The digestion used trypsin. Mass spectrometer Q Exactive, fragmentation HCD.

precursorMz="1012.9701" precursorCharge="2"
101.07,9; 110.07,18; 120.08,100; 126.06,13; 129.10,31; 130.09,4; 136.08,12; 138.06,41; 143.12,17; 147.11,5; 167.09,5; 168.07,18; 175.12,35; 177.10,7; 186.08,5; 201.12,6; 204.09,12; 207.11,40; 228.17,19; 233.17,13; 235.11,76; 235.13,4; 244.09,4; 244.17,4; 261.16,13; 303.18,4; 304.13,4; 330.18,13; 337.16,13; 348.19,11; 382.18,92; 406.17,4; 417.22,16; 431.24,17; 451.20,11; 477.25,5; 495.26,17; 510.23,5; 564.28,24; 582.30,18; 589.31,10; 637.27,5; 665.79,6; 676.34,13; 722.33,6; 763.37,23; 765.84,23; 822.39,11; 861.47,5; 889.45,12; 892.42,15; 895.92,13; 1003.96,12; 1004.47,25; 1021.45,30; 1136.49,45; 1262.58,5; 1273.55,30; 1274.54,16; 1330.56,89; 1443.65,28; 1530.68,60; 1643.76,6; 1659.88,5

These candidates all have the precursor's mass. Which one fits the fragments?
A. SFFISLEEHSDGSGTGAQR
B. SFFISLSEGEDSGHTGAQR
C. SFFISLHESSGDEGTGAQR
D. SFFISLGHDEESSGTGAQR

It is D, SFFISLGHDEESSGTGAQR. Series b and y, matched ions: 18 for A, 16 for B, 17 for C and 26 for D.

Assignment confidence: 99%
Interpreted peaks: y1 = 175.12; y2 = 303.18; y4 = 431.24; y6 = 589.31; y7 = 676.34; y8 = 763.37; y9 = 892.42; y10 = 1021.45; y11 = 1136.49; y12 = 1273.55; y12^2 = 637.27; y13 = 1330.56; y13^2 = 665.79; y14 = 1443.65; y14^2 = 722.33; y15 = 1530.68; y15^2 = 765.84; y16 = 1643.76; y16^2 = 822.39; y17^2 = 895.92; b2 = 235.11; b3 = 382.18; b4 = 495.26; b5 = 582.30; b8 = 889.45; b11 = 1262.58; b4-H2O = 477.25; b5-H2O = 564.28; a2 = 207.11; prec-H2O^2 = 1003.96; int(IS) = 201.12; int(FI-CO) = 233.17; int(FI) = 261.16; int(FIS-H2O) = 330.18; int(FIS) = 348.19; immonium Q = 101.07; immonium H = 110.07; immonium F = 120.08; prec-H2O^2 13C = 1004.47